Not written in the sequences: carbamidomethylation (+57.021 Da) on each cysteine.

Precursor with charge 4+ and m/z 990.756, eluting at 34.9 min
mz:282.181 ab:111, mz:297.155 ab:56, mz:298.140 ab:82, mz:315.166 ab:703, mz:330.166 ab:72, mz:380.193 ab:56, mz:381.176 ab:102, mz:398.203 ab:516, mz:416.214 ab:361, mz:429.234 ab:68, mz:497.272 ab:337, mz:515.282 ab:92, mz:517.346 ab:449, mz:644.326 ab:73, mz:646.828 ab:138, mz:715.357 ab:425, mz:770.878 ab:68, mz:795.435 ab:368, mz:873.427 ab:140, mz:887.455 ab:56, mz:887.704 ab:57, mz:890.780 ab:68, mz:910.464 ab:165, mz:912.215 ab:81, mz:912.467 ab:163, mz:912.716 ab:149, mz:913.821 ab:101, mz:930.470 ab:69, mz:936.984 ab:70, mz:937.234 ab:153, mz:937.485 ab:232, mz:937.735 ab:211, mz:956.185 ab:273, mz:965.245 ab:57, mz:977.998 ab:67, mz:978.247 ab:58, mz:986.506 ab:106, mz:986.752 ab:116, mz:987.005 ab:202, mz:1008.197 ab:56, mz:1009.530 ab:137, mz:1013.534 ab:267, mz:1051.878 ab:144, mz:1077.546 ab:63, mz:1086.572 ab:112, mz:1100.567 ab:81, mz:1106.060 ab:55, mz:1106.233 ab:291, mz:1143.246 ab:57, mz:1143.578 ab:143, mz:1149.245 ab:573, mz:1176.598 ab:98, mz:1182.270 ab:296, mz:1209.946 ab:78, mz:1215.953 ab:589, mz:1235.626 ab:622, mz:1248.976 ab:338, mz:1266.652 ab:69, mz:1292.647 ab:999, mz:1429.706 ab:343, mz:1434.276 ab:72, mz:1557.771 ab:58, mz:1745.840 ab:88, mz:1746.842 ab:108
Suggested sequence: SQVTVEYDGDKPVRVDTVLISTQHGPEVDYDTIKR (prob. 0.99)
Mods: none; Molecular formula: C172H275N47O60; Theoretical neutral mass: 3958.9912 Da; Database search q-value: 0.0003; Order not fixed by the main ion series: S1-Q2, G9-D10, K11-D16, T17-V18, S21-T22, Y30-D31, T32-R35
Peaks accounted for:
- 517.346: y4
- 795.435: y6
- 910.464: y7
- 1009.530: y8
- 380.193: y9^3
- 1235.626: y10
- 1292.647: y11
- 646.828: y11^2
- 1429.706: y12
- 715.357: y12^2
- 1557.771: y13
- 1745.840: y15
- 873.427: y15^2
- 986.506: y17^2
- 1086.572: y19^2
- 956.185: y25^3
- 1013.534: y27^3
- 1051.878: y28^3
- 1106.233: y29^3
- 1149.245: y30^3
- 1182.270: y31^3
- 1215.953: y32^3
- 912.215: y32^4
- 1248.976: y33^3
- 936.984: y33^4
- 315.166: b3
- 416.214: b4
- 515.282: b5
- 644.326: b6
- 770.878: y13-17^2
- 977.998: y17-17^2
- 297.155: b3-18
- 298.140: b3-17
- 398.203: b4-18
- 497.272: b5-18
- 330.166: internal TVE
- 429.234: internal VTVE
- 912.467: y32^4+i
- 912.716: y32^4+2i
- 937.234: y33^4+i
- 937.485: y33^4+2i
- 937.735: y33^4+3i
- 987.005: y17^2+i
- 1746.842: y15+i

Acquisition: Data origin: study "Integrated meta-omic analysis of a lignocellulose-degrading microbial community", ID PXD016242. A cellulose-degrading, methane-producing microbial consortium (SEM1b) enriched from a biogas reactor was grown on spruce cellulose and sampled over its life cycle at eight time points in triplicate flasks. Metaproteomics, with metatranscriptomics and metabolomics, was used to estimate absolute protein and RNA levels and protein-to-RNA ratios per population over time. Sample details: organism: SEM1b microbial consortium (Ruminiclostridium thermocellum, Coprothermobacter proteolyticus, Methanothermobacter thermautotrophicus and others); material: cells from culture; medium: spruce cellulose medium; time: 23 h. Protein digestion was performed with trypsin. Instrument used: Q Exactive. Fragmentation used: HCD.